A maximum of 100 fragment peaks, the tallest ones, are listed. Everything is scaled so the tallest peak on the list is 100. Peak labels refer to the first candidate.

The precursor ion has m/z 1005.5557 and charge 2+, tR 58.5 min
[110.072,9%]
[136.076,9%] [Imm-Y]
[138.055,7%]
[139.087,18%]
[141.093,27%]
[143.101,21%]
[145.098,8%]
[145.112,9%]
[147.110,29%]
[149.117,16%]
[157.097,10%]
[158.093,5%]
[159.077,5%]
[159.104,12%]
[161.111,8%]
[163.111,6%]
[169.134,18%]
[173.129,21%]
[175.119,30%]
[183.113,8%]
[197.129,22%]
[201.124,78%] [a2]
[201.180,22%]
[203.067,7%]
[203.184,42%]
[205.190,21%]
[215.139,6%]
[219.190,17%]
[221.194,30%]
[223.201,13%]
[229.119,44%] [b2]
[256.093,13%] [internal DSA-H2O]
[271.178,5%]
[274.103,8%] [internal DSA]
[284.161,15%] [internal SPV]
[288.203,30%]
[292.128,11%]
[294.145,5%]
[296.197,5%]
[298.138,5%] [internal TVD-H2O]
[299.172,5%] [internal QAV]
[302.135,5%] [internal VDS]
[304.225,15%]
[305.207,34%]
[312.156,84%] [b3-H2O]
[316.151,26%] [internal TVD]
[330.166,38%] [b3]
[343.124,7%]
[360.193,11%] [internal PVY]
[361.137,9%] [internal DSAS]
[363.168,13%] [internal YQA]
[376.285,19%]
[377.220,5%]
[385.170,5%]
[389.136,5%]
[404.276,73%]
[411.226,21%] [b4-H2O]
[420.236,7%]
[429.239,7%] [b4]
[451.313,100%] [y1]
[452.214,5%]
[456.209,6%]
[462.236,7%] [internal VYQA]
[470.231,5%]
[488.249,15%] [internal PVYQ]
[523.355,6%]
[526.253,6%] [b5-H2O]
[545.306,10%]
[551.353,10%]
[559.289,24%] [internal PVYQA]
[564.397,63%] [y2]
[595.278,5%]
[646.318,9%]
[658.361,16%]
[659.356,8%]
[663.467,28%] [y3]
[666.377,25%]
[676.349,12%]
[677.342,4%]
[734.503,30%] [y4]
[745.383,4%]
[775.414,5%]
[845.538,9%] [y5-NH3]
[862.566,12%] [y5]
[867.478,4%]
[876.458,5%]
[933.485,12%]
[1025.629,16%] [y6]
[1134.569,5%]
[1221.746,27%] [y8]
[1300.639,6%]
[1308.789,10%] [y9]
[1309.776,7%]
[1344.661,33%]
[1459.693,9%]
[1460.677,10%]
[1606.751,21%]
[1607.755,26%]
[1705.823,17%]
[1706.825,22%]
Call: DLTVDSASPVYQAVIK(itraq8), 0.99
Modifications: an iTRAQ 8-plex tag on K16
Molecular formula: C83[13C]7H148N21[15N]O29
Explained intensity: 43%
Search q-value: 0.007
Neutral mass: 2009.097 Da

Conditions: The analysed material came from Sus scrofa domesticus. The sample: run type: fraction series; strain: Duroc x Landrace x Large White crossbred; material: longissimus dorsi skeletal muscle; multiplexed diets: control (1.31% lysine), lysine deficiency (0.83% lysine), lysine rescue, pooled reference; fraction: 14. Digestion was done with trypsin. Data were collected with HCD fragmentation on Orbitrap Fusion.